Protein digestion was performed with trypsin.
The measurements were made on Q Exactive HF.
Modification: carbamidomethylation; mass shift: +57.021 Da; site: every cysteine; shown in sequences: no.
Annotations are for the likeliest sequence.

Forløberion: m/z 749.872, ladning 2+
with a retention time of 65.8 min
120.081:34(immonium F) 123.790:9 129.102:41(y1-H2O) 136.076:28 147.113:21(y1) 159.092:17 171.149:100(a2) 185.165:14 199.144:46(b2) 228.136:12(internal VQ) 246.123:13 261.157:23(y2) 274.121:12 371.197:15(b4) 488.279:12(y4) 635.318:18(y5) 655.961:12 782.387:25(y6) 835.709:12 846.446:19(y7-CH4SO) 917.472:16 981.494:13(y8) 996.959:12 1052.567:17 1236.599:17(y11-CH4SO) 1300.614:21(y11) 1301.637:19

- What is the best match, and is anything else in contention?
  1) VVGDFAQFM[+15.9949]VQNK [confident, 99%]

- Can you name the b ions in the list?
  b2 and b4.

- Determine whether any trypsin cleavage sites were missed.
  None.